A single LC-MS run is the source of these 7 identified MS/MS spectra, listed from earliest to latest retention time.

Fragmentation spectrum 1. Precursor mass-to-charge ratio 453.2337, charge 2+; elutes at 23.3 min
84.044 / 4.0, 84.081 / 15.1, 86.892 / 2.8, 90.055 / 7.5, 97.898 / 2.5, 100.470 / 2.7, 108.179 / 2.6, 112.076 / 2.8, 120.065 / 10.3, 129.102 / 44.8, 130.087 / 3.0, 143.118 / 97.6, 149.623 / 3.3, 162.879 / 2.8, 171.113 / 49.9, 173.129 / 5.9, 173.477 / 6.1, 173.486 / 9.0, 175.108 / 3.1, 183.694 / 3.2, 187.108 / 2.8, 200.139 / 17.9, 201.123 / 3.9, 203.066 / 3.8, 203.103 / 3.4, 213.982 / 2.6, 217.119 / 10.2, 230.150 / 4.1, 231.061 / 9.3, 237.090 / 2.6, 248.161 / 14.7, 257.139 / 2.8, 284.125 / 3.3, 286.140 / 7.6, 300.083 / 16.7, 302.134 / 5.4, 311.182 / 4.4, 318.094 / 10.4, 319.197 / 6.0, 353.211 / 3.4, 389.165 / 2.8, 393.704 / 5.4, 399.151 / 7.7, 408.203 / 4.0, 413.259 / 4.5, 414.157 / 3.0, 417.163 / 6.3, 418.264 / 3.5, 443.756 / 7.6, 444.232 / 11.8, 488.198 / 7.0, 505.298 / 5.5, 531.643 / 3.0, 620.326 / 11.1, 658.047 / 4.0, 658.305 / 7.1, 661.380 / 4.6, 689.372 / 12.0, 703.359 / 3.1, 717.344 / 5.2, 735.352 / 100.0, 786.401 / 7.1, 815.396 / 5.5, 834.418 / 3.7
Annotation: [(120.065, "y1+"), (248.161, "y2+"), (319.197, "y3+"), (418.264, "y4+"), (505.298, "y5+"), (620.326, "y6+"), (735.352, "y7+"), (834.418, "y8+"), (171.113, "b2+"), (286.140, "b3+"), (488.198, "b5+"), (658.305, "b7+"), (786.401, "b8+"), (393.704, "b8++"), (230.150, "y2-H2O+"), (201.123, "y4-NH3++"), (717.344, "y7-H2O+"), (143.118, "a2+"), (187.108, "int SV"), (200.139, "int AK"), (203.066, "int DS"), (231.061, "int DD"), (284.125, "int DSV-H2O"), (300.083, "int DDS-H2O"), (302.134, "int DSV"), (318.094, "int DDS"), (417.163, "int VDDS"), (84.081, "imm K-NH3")]
Candidates:
  AVDDSVAKT (confidence 99%)
Backbone bonds with an ion: 8 of 8 | Source protein: Regulator of nonsense transcripts 1 (UPF1, Q92900) | Residues: 88-96 | Protein's organism: Homo sapiens | Neutral mass: 904.453 Da

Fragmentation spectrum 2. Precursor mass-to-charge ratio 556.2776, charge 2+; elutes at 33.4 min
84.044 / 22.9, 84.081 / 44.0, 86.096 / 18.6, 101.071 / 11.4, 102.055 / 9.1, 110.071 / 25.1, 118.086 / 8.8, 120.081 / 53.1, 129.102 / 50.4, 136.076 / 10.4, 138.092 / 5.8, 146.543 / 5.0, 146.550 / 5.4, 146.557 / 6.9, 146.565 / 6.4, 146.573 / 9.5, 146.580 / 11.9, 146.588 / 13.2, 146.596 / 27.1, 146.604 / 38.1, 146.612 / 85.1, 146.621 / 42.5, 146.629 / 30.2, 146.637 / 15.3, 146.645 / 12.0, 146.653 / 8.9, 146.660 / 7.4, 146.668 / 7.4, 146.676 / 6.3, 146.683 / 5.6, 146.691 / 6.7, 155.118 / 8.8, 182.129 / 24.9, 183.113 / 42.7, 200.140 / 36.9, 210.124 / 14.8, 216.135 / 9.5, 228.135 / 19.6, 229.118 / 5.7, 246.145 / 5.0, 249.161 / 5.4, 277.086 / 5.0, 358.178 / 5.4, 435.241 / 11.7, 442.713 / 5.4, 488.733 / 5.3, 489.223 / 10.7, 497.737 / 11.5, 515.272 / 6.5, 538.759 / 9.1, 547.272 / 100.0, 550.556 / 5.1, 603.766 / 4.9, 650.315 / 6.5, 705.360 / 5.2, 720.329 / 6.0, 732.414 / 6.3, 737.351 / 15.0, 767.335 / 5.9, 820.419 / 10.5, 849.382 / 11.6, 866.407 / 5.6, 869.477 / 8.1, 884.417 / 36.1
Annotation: [(118.086, "y1+"), (246.145, "y2+"), (650.315, "y5+"), (884.417, "y7+"), (442.713, "y7++"), (228.135, "b2+"), (866.407, "b7+"), (497.737, "b8++"), (229.118, "y2-NH3+"), (820.419, "y7-CH4SO+"), (210.124, "b2-H2O+"), (358.178, "b3-NH3+"), (849.382, "b7-NH3+"), (488.733, "b8-H2O++"), (489.223, "b8-NH3++"), (101.071, "a1+"), (200.140, "a2+"), (547.272, "parent-H2O++"), (84.044, "imm E-H2O"), (84.081, "imm K-NH3"), (102.055, "imm E"), (120.081, "imm F")]
Candidates:
  QVFSKM[Oxidation]EQV (confidence 99%)
Backbone bonds with an ion: 4 of 8 | Source protein: ATP-binding cassette sub-family A member 2 (ABCA2, Q9BZC7) | Residues: 2329-2337 | Protein's organism: Homo sapiens | Neutral mass: 1110.541 Da

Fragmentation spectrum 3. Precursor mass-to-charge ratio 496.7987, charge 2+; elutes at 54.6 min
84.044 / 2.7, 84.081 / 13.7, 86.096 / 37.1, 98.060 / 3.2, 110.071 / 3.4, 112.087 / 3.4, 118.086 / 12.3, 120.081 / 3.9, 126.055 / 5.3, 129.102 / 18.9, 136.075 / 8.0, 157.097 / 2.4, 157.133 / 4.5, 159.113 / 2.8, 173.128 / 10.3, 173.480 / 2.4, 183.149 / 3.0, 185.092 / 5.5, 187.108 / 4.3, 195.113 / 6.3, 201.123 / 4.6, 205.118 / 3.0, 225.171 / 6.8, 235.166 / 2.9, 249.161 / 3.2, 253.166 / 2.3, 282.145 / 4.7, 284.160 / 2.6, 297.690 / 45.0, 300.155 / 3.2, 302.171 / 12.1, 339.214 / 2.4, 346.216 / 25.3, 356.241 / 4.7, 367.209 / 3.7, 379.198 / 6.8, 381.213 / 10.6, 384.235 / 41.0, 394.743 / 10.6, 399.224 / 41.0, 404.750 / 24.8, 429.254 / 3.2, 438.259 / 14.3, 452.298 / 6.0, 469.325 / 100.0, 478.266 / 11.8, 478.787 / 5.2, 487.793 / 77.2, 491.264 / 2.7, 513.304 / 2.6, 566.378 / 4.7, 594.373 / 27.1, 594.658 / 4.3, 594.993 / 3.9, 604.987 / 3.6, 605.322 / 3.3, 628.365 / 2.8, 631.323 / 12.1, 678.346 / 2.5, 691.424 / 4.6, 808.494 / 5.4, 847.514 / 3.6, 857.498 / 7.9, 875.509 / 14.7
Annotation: [(118.086, "y1+"), (205.118, "y2+"), (302.171, "y3+"), (399.224, "y4+"), (384.235, "b3+"), (249.161, "b4++"), (594.373, "b5+"), (297.690, "b5++"), (691.424, "b6+"), (346.216, "b6++"), (394.743, "b7++"), (875.509, "b8+"), (438.259, "b8++"), (187.108, "y2-H2O+"), (284.160, "y3-H2O+"), (381.213, "y4-H2O+"), (478.266, "y5-H2O+"), (253.166, "b2-NH3+"), (367.209, "b3-NH3+"), (857.498, "b8-H2O+"), (429.254, "b8-H2O++"), (356.241, "a3+"), (566.378, "a5+"), (847.514, "a8+"), (487.793, "parent-H2O++"), (157.097, "int PS-CO"), (185.092, "int PS"), (195.113, "int PP"), (282.145, "int PPS"), (379.198, "int PPPS"), (86.096, "imm L/I"), (112.087, "imm R-NH3")]
Candidates:
  RINIPPPSV (confidence 99%)
Backbone bonds with an ion: 6 of 8 | Source protein: Vigilin (HDLBP, Q00341) | Residues: 255-263 | Protein's organism: Homo sapiens | Neutral mass: 991.583 Da

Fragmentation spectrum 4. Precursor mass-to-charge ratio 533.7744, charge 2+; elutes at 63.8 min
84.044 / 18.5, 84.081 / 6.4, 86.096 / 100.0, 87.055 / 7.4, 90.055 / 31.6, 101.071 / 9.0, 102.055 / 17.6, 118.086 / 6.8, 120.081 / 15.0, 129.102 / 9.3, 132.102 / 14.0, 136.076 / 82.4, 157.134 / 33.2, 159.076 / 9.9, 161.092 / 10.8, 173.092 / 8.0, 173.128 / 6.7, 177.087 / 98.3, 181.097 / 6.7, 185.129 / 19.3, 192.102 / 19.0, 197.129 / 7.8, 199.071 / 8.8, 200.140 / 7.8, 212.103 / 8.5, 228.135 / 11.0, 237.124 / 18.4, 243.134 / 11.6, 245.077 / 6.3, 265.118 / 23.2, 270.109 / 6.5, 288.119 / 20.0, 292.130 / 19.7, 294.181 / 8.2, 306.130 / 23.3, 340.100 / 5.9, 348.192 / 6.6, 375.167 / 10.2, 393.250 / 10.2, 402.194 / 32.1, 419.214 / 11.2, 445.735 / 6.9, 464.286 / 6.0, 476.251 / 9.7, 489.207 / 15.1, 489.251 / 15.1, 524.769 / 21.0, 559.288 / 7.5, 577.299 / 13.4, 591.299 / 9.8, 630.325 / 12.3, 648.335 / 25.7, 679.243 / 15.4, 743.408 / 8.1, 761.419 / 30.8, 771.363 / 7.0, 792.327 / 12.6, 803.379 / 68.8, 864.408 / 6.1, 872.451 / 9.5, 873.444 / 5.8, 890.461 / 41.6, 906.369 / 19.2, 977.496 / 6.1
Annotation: [(90.055, "y1+"), (177.087, "y2+"), (306.130, "y3+"), (419.214, "y4+"), (591.299, "y6+"), (185.129, "b2+"), (348.192, "b3+"), (476.251, "b4+"), (577.299, "b5+"), (648.335, "b6+"), (761.419, "b7+"), (890.461, "b8+"), (977.496, "b9+"), (159.076, "y2-H2O+"), (288.119, "y3-H2O+"), (864.408, "y8-H2O+"), (559.288, "b5-H2O+"), (630.325, "b6-H2O+"), (743.408, "b7-H2O+"), (872.451, "b8-H2O+"), (873.444, "b8-NH3+"), (157.134, "a2+"), (524.769, "parent-H2O++"), (173.092, "int TA"), (243.134, "int IE"), (292.130, "int YQ"), (84.044, "imm E-H2O"), (86.096, "imm L/I"), (101.071, "imm Q"), (102.055, "imm E"), (136.076, "imm Y")]
Candidates:
  ALYQTAIESA (confidence 99%)
Backbone bonds with an ion: 8 of 9 | Source protein: Coiled-coil and C2 domain-containing protein 1A (CC2D1A, Q6P1N0) | Residues: 145-154 | Protein's organism: Homo sapiens | Neutral mass: 1065.534 Da

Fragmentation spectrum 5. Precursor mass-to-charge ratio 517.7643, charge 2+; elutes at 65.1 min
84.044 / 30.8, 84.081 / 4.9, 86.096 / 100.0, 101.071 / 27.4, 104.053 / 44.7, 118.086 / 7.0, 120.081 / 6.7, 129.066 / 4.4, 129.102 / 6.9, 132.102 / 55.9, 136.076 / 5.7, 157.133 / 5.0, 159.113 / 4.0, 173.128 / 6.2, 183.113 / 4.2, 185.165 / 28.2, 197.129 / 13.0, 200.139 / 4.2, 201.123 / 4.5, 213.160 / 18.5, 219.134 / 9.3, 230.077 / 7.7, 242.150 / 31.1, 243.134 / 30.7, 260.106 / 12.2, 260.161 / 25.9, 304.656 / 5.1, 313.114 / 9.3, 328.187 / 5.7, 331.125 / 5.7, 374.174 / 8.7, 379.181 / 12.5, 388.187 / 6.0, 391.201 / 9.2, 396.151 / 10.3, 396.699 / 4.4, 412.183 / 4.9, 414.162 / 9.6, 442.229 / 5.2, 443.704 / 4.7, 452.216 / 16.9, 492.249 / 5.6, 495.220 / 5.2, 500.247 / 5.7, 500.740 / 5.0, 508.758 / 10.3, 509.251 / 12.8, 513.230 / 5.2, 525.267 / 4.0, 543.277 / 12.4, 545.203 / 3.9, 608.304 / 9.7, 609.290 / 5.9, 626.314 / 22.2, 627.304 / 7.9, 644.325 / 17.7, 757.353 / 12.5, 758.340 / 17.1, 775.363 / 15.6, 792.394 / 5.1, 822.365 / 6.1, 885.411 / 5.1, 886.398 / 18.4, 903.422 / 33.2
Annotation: [(132.102, "y1+"), (260.161, "y2+"), (391.201, "y3+"), (492.249, "y4+"), (822.365, "y7+"), (213.160, "b2+"), (328.187, "b3+"), (442.229, "b4+"), (543.277, "b5+"), (644.325, "b6+"), (775.363, "b7+"), (903.422, "b8+"), (242.150, "y2-H2O+"), (243.134, "y2-NH3+"), (374.174, "y3-NH3+"), (525.267, "b5-H2O+"), (626.314, "b6-H2O+"), (627.304, "b6-NH3+"), (757.353, "b7-H2O+"), (758.340, "b7-NH3+"), (885.411, "b8-H2O+"), (886.398, "b8-NH3+"), (185.165, "a2+"), (508.758, "parent-H2O++"), (509.251, "parent-NH3++"), (230.077, "int DN"), (260.106, "int MQ"), (313.114, "int DNT-H2O"), (331.125, "int DNT"), (84.044, "imm Q-NH3"), (86.096, "imm L/I"), (101.071, "imm Q"), (104.053, "imm M")]
Candidates:
  IVDNTTMQL (confidence 99%)
Backbone bonds with an ion: 7 of 8 | Source protein: Isocitrate dehydrogenase [NAD] subunit gamma, mitochondrial (IDH3G, P51553) | Residues: 252-260 | Protein's organism: Homo sapiens | Neutral mass: 1033.514 Da

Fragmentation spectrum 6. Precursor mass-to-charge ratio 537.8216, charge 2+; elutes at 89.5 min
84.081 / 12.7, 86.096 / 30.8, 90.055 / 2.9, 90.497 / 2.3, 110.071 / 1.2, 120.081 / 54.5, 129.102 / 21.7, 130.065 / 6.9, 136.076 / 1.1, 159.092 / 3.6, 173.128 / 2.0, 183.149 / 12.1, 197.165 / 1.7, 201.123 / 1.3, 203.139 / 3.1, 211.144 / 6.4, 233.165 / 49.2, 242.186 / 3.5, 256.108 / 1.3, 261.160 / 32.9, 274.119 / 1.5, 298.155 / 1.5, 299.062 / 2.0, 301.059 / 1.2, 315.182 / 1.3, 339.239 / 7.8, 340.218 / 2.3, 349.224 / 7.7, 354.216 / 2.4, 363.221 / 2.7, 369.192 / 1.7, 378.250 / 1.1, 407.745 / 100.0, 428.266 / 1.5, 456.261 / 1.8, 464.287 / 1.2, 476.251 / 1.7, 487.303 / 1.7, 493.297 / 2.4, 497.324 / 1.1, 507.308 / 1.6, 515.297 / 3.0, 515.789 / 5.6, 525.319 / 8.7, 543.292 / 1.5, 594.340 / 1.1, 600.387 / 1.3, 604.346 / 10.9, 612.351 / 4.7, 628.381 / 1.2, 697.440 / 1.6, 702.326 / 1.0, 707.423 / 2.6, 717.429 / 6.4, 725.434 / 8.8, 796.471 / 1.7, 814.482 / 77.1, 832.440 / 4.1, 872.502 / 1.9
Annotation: [(90.055, "y1+"), (203.139, "y2+"), (476.251, "y4+"), (604.346, "y5+"), (717.429, "y6+"), (814.482, "y7+"), (407.745, "y7++"), (464.287, "y8++"), (261.160, "b2+"), (872.502, "b7+"), (493.297, "b8++"), (796.471, "y7-H2O+"), (233.165, "a2+"), (173.128, "int SL-CO"), (183.149, "int LP-CO"), (201.123, "int SL"), (211.144, "int LP"), (242.186, "int LK"), (256.108, "int WS-H2O"), (274.119, "int WS"), (315.182, "int KW"), (339.239, "int PLK"), (428.266, "int LKW"), (515.297, "int LKWS"), (525.319, "int PLKW"), (612.351, "int PLKWS"), (725.434, "int PLKWSL"), (84.081, "imm K-NH3"), (86.096, "imm L/I"), (120.081, "imm F"), (159.092, "imm W")]
Candidates:
  FLPLKWSLA (confidence 99%)
Backbone bonds with an ion: 7 of 8 | Source protein: Endoplasmic reticulum aminopeptidase 1 (ERAP1, Q9NZ08) | Residues: 3-11 | Protein's organism: Homo sapiens | Neutral mass: 1073.629 Da

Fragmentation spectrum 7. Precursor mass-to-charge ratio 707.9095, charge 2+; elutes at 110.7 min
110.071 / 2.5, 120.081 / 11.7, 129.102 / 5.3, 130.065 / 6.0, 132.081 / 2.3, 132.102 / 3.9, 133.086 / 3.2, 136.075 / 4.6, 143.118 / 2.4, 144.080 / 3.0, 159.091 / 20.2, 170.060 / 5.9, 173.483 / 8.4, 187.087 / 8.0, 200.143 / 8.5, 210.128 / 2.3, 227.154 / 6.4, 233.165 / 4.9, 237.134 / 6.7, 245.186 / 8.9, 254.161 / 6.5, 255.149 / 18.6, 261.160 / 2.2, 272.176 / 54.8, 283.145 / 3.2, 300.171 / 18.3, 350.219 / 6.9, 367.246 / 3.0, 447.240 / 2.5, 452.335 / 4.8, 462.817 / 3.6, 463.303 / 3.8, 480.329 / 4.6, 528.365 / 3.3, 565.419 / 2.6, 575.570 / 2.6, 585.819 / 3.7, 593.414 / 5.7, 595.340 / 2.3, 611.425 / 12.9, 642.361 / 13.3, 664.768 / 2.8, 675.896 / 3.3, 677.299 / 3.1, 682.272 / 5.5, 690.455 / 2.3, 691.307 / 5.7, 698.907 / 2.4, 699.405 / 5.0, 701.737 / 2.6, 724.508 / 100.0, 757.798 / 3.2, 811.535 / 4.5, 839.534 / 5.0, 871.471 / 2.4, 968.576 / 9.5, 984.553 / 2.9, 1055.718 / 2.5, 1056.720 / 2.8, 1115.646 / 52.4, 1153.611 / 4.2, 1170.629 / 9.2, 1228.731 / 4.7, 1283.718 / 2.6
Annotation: [(132.102, "y1+"), (245.186, "y2+"), (724.508, "y6+"), (839.534, "y7+"), (968.576, "y8+"), (1115.646, "y9+"), (1228.731, "y10+"), (300.171, "b2+"), (447.240, "b3+"), (691.307, "b5+"), (1170.629, "b9+"), (585.819, "b9++"), (1283.718, "b10+"), (642.361, "b10++"), (1153.611, "b9-NH3+"), (272.176, "a2+"), (698.907, "parent-H2O++"), (233.165, "int IF-CO"), (254.161, "int PR"), (261.160, "int IF"), (367.246, "int PRL"), (480.329, "int PRLI"), (593.414, "int PRLIL"), (120.081, "imm F"), (159.091, "imm W")]
Candidates:
  WIFEDPRLILI (confidence 99%)
Backbone bonds with an ion: 7 of 10 | Source protein: Integrator complex subunit 15 (INTS15, Q96N11) | Residues: 209-219 | Protein's organism: Homo sapiens | Neutral mass: 1413.804 Da

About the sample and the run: The material is from Homo sapiens. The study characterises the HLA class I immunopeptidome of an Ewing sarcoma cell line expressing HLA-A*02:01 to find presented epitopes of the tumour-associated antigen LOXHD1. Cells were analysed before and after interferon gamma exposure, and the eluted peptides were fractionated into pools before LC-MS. The sample: run type: fraction series; strain: SK-N-MC expressing HLA-A*02:01; material: cells; health: Ewing sarcoma; treatment: interferon gamma; dose: 100 IU/mL; time: 24 h; extract: HLA class I peptides (bb7.2 immunoprecipitation); fraction: 7. Keep in mind that nobody digested this sample with a protease before measuring it. Instrument: Orbitrap Fusion; fragmentation: HCD.